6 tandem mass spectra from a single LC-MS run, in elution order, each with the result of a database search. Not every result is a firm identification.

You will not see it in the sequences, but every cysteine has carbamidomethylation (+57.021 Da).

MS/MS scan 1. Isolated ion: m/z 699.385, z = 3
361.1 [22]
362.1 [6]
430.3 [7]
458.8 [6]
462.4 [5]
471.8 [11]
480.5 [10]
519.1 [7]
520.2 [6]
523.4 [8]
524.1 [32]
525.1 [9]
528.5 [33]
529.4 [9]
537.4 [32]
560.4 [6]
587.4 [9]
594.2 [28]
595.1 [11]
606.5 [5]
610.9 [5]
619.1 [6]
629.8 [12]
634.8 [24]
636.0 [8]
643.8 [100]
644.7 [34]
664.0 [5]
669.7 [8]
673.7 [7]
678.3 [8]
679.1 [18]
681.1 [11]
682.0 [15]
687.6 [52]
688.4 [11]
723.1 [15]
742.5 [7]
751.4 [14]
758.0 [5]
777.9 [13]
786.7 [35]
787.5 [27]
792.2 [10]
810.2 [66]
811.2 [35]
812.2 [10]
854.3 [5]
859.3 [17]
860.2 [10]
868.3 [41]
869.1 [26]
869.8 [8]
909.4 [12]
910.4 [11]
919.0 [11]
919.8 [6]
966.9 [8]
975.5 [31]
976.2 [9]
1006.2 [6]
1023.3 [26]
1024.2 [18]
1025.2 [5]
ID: LRDPYITTLNVSQAYTLK - 99%
Monoisotopic mass: 2095.1314 Da
Bonds covered: 12 of 17
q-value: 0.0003
Matched peaks:
361.1 [22] <y3>
362.1 [6] <?>
430.3 [7] <?>
458.8 [6] <?>
462.4 [5] <?>
471.8 [11] <?>
480.5 [10] <b8++>
519.1 [7] <?>
520.2 [6] <?>
523.4 [8] <?>
524.1 [32] <y4>
525.1 [9] <y4 isotope>
528.5 [33] <?>
529.4 [9] <?>
537.4 [32] <b9++>
560.4 [6] <?>
587.4 [9] <?>
594.2 [28] <b10++>
595.1 [11] <?>
606.5 [5] <?>
610.9 [5] <?>
619.1 [6] <y11++>
629.8 [12] <?>
634.8 [24] <b11-H2O++>
636.0 [8] <?>
643.8 [100] <b11++>
644.7 [34] <?>
664.0 [5] <?>
669.7 [8] <y12++>
673.7 [7] <?>
678.3 [8] <b12-H2O++>
679.1 [18] <?>
681.1 [11] <?>
682.0 [15] <?>
687.6 [52] <b12++>
688.4 [11] <?>
723.1 [15] <y6>
742.5 [7] <?>
751.4 [14] <b13++>
758.0 [5] <?>
777.9 [13] <b14-H2O++>
786.7 [35] <b14++>
787.5 [27] <?>
792.2 [10] <?>
810.2 [66] <y7>
811.2 [35] <y7 isotope>
812.2 [10] <?>
854.3 [5] <?>
859.3 [17] <b7>
860.2 [10] <b7 isotope>
868.3 [41] <b15++>
869.1 [26] <?>
869.8 [8] <?>
909.4 [12] <y8>
910.4 [11] <?>
919.0 [11] <b16++>
919.8 [6] <?>
966.9 [8] <?>
975.5 [31] <b17++>
976.2 [9] <?>
1006.2 [6] <?>
1023.3 [26] <y9>
1024.2 [18] <y9 isotope>
1025.2 [5] <?>

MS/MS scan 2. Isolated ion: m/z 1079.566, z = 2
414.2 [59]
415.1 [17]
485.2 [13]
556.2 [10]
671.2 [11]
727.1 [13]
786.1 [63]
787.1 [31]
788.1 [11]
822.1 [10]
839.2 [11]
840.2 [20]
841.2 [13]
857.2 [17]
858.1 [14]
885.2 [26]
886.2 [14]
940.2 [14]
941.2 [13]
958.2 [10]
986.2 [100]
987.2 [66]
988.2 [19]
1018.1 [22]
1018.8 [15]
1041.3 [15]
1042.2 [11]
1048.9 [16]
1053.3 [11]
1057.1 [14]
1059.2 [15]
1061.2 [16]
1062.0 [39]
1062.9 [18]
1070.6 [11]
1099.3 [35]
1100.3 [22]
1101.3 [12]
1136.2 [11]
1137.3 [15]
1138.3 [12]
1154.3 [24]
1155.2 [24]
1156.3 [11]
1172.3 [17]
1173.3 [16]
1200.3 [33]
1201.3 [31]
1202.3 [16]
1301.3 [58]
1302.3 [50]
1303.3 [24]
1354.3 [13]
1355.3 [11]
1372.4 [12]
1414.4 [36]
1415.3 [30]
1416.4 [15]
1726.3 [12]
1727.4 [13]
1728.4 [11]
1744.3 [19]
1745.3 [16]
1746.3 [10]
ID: VDTNSNLLTTITVDDAAPGLK - 99%
Monoisotopic mass: 2157.1165 Da
Bonds covered: 11 of 20
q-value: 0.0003
Matched peaks:
414.2 [59] <y4>
415.1 [17] <y4 isotope>
485.2 [13] <y5>
556.2 [10] <y6>
671.2 [11] <y7>
727.1 [13] <b7-NH3>
786.1 [63] <y8>
787.1 [31] <y8 isotope>
788.1 [11] <?>
822.1 [10] <?>
839.2 [11] <b8-H2O>
840.2 [20] <b8-NH3>
841.2 [13] <b8-NH3 isotope>
857.2 [17] <b8>
858.1 [14] <?>
885.2 [26] <y9>
886.2 [14] <y9 isotope>
940.2 [14] <b9-H2O>
941.2 [13] <?>
958.2 [10] <b9>
986.2 [100] <y10>
987.2 [66] <y10 isotope>
988.2 [19] <?>
1018.1 [22] <?>
1018.8 [15] <?>
1041.3 [15] <b10-H2O>
1042.2 [11] <?>
1048.9 [16] <?>
1053.3 [11] <?>
1057.1 [14] <?>
1059.2 [15] <b10>
1061.2 [16] <?>
1062.0 [39] <?>
1062.9 [18] <?>
1070.6 [11] <parent-H2O++>
1099.3 [35] <y11>
1100.3 [22] <y11 isotope>
1101.3 [12] <?>
1136.2 [11] <?>
1137.3 [15] <?>
1138.3 [12] <?>
1154.3 [24] <b11-H2O>
1155.2 [24] <b11-NH3>
1156.3 [11] <b11-NH3 isotope>
1172.3 [17] <b11>
1173.3 [16] <?>
1200.3 [33] <y12>
1201.3 [31] <y12 isotope>
1202.3 [16] <?>
1301.3 [58] <y13>
1302.3 [50] <y13 isotope>
1303.3 [24] <?>
1354.3 [13] <b13-H2O>
1355.3 [11] <b13-H2O isotope>
1372.4 [12] <b13>
1414.4 [36] <y14>
1415.3 [30] <y14 isotope>
1416.4 [15] <?>
1726.3 [12] <?>
1727.4 [13] <?>
1728.4 [11] <?>
1744.3 [19] <?>
1745.3 [16] <?>
1746.3 [10] <?>

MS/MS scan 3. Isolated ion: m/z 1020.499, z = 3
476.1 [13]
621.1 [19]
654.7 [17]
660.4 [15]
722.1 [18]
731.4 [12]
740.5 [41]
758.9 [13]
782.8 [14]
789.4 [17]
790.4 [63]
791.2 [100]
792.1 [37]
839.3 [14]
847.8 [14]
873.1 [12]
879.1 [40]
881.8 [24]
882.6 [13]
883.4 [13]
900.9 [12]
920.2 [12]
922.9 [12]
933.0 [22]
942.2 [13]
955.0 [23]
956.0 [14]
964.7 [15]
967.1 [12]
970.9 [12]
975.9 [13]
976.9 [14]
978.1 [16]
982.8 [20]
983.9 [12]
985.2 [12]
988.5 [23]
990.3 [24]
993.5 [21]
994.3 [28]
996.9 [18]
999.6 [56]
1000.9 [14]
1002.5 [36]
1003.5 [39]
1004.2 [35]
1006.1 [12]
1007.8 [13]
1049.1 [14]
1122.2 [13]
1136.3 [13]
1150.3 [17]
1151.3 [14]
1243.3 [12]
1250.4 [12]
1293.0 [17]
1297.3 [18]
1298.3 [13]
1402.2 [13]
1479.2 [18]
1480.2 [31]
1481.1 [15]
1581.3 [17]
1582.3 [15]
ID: LM[+15.9949]EGEHTGPINIGNPGEFTM[+15.9949]LELAETVK - 90%
Monoisotopic mass: 3058.4627 Da
Bonds covered: 9 of 27
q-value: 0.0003
Matched peaks:
476.1 [13] <?>
621.1 [19] <?>
654.7 [17] <b12++>
660.4 [15] <y6>
722.1 [18] <?>
731.4 [12] <b14-H2O++>
740.5 [41] <b14++>
758.9 [13] <?>
782.8 [14] <?>
789.4 [17] <y7>
790.4 [63] <?>
791.2 [100] <y14++>
792.1 [37] <?>
839.3 [14] <?>
847.8 [14] <y15++>
873.1 [12] <b17-H2O++>
879.1 [40] <?>
881.8 [24] <?>
882.6 [13] <?>
883.4 [13] <?>
900.9 [12] <?>
920.2 [12] <?>
922.9 [12] <?>
933.0 [22] <y17++>
942.2 [13] <?>
955.0 [23] <?>
956.0 [14] <?>
964.7 [15] <?>
967.1 [12] <?>
970.9 [12] <?>
975.9 [13] <?>
976.9 [14] <?>
978.1 [16] <?>
982.8 [20] <?>
983.9 [12] <?>
985.2 [12] <?>
988.5 [23] <?>
990.3 [24] <y18++>
993.5 [21] <?>
994.3 [28] <?>
996.9 [18] <?>
999.6 [56] <?>
1000.9 [14] <?>
1002.5 [36] <?>
1003.5 [39] <?>
1004.2 [35] <?>
1006.1 [12] <b19++>
1007.8 [13] <?>
1049.1 [14] <?>
1122.2 [13] <?>
1136.3 [13] <b21++>
1150.3 [17] <?>
1151.3 [14] <?>
1243.3 [12] <?>
1250.4 [12] <?>
1293.0 [17] <b24++>
1297.3 [18] <?>
1298.3 [13] <?>
1402.2 [13] <?>
1479.2 [18] <?>
1480.2 [31] <?>
1481.1 [15] <?>
1581.3 [17] <?>
1582.3 [15] <?>

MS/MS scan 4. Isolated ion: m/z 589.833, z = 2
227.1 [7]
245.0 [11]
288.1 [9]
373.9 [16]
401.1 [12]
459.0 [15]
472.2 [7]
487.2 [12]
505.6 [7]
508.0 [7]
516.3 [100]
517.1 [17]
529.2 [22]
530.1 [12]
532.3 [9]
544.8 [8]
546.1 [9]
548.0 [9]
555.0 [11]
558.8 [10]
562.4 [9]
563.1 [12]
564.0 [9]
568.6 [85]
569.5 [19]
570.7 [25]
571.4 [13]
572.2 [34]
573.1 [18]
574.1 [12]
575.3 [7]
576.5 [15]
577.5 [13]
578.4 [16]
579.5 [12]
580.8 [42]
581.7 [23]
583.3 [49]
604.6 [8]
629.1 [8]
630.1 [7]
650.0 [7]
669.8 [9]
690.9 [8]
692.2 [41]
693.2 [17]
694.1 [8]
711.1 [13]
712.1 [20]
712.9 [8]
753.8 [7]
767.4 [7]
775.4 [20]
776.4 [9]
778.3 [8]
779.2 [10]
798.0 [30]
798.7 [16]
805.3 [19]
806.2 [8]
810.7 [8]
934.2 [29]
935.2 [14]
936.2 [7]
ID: FPELYQLLR - 99%
Monoisotopic mass: 1177.6495 Da
Bonds covered: 7 of 8
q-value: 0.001
Matched peaks:
227.1 [7] <?>
245.0 [11] <b2>
288.1 [9] <y2>
373.9 [16] <b3>
401.1 [12] <y3>
459.0 [15] <?>
472.2 [7] <?>
487.2 [12] <b4>
505.6 [7] <?>
508.0 [7] <?>
516.3 [100] <y8++>
517.1 [17] <?>
529.2 [22] <y4>
530.1 [12] <?>
532.3 [9] <?>
544.8 [8] <?>
546.1 [9] <?>
548.0 [9] <?>
555.0 [11] <?>
558.8 [10] <?>
562.4 [9] <?>
563.1 [12] <?>
564.0 [9] <?>
568.6 [85] <?>
569.5 [19] <?>
570.7 [25] <?>
571.4 [13] <?>
572.2 [34] <?>
573.1 [18] <?>
574.1 [12] <?>
575.3 [7] <?>
576.5 [15] <?>
577.5 [13] <?>
578.4 [16] <?>
579.5 [12] <?>
580.8 [42] <parent-H2O++>
581.7 [23] <?>
583.3 [49] <?>
604.6 [8] <?>
629.1 [8] <?>
630.1 [7] <?>
650.0 [7] <b5>
669.8 [9] <?>
690.9 [8] <?>
692.2 [41] <y5>
693.2 [17] <y5 isotope>
694.1 [8] <?>
711.1 [13] <?>
712.1 [20] <?>
712.9 [8] <?>
753.8 [7] <?>
767.4 [7] <?>
775.4 [20] <?>
776.4 [9] <?>
778.3 [8] <b6>
779.2 [10] <?>
798.0 [30] <?>
798.7 [16] <?>
805.3 [19] <y6>
806.2 [8] <y6 isotope>
810.7 [8] <?>
934.2 [29] <y7>
935.2 [14] <y7 isotope>
936.2 [7] <?>

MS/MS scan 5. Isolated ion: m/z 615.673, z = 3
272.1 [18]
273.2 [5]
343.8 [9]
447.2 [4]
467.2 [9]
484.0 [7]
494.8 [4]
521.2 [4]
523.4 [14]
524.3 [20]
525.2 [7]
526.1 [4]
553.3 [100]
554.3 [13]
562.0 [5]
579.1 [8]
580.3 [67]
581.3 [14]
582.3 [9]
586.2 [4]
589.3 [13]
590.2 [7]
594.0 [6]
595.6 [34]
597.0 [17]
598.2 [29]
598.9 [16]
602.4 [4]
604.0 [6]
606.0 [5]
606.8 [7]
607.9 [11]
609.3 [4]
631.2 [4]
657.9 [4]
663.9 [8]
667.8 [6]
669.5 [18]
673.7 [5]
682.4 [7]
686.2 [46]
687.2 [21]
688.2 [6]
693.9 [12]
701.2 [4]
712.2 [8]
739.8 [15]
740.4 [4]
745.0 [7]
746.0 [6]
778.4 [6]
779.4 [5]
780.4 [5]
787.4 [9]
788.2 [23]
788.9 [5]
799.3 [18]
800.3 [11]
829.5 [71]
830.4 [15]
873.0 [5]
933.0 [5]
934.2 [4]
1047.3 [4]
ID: WAMLGVAGM[+15.9949]LLPEVLTK - 65%; or WAM[+15.9949]LGVAGMLLPEVLTK - 25%
Too few site-determining ions to place the modification firmly.
Matched peaks (best match):
272.1 [18] <?>
273.2 [5] <?>
343.8 [9] <y6++>
447.2 [4] <?>
467.2 [9] <b9++>
484.0 [7] <?>
494.8 [4] <?>
521.2 [4] <?>
523.4 [14] <?>
524.3 [20] <?>
525.2 [7] <?>
526.1 [4] <?>
553.3 [100] <?>
554.3 [13] <?>
562.0 [5] <?>
579.1 [8] <?>
580.3 [67] <b11++>
581.3 [14] <?>
582.3 [9] <?>
586.2 [4] <?>
589.3 [13] <y5>
590.2 [7] <?>
594.0 [6] <?>
595.6 [34] <?>
597.0 [17] <?>
598.2 [29] <?>
598.9 [16] <?>
602.4 [4] <?>
604.0 [6] <?>
606.0 [5] <?>
606.8 [7] <?>
607.9 [11] <?>
609.3 [4] <?>
631.2 [4] <?>
657.9 [4] <?>
663.9 [8] <?>
667.8 [6] <?>
669.5 [18] <?>
673.7 [5] <?>
682.4 [7] <?>
686.2 [46] <y6>
687.2 [21] <y6 isotope>
688.2 [6] <?>
693.9 [12] <?>
701.2 [4] <?>
712.2 [8] <?>
739.8 [15] <?>
740.4 [4] <?>
745.0 [7] <?>
746.0 [6] <?>
778.4 [6] <?>
779.4 [5] <?>
780.4 [5] <?>
787.4 [9] <?>
788.2 [23] <?>
788.9 [5] <?>
799.3 [18] <y7 or b15++>
800.3 [11] <?>
829.5 [71] <y16++>
830.4 [15] <?>
873.0 [5] <?>
933.0 [5] <?>
934.2 [4] <?>
1047.3 [4] <?>

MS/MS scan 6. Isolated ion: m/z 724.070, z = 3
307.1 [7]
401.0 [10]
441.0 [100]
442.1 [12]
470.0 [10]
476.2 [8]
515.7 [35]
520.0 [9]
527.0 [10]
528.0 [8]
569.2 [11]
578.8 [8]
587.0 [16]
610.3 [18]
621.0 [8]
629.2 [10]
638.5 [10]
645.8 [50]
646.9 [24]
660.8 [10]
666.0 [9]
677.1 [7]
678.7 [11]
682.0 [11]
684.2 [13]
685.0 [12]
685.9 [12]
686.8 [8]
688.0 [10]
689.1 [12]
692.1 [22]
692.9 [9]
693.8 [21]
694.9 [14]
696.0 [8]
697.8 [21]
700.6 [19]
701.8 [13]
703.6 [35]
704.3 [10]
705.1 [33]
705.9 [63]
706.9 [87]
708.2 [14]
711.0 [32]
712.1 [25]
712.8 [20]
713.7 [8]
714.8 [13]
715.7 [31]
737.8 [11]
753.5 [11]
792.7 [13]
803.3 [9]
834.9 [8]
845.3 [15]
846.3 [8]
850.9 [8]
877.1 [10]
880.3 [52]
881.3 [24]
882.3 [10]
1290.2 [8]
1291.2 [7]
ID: EGFFPWIDQVAPTLVPLLK - 90%
Monoisotopic mass: 2169.1874 Da
Bonds covered: 5 of 18
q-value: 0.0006
Matched peaks:
307.1 [7] <?>
401.0 [10] <?>
441.0 [100] <y8++>
442.1 [12] <?>
470.0 [10] <?>
476.2 [8] <y9++>
515.7 [35] <?>
520.0 [9] <?>
527.0 [10] <?>
528.0 [8] <?>
569.2 [11] <y5>
578.8 [8] <?>
587.0 [16] <?>
610.3 [18] <b10++>
621.0 [8] <?>
629.2 [10] <?>
638.5 [10] <?>
645.8 [50] <b11++>
646.9 [24] <?>
660.8 [10] <?>
666.0 [9] <?>
677.1 [7] <?>
678.7 [11] <?>
682.0 [11] <?>
684.2 [13] <?>
685.0 [12] <?>
685.9 [12] <?>
686.8 [8] <?>
688.0 [10] <?>
689.1 [12] <?>
692.1 [22] <?>
692.9 [9] <?>
693.8 [21] <?>
694.9 [14] <?>
696.0 [8] <?>
697.8 [21] <?>
700.6 [19] <?>
701.8 [13] <?>
703.6 [35] <y13++>
704.3 [10] <?>
705.1 [33] <?>
705.9 [63] <?>
706.9 [87] <?>
708.2 [14] <?>
711.0 [32] <?>
712.1 [25] <?>
712.8 [20] <?>
713.7 [8] <?>
714.8 [13] <?>
715.7 [31] <?>
737.8 [11] <?>
753.5 [11] <?>
792.7 [13] <?>
803.3 [9] <?>
834.9 [8] <?>
845.3 [15] <?>
846.3 [8] <?>
850.9 [8] <b15++>
877.1 [10] <?>
880.3 [52] <y8>
881.3 [24] <y8 isotope>
882.3 [10] <?>
1290.2 [8] <?>
1291.2 [7] <?>

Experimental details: The proteins had been digested by trypsin. Peptides were fragmented with CID. Expect fragment mass errors of up to 0.5 m/z.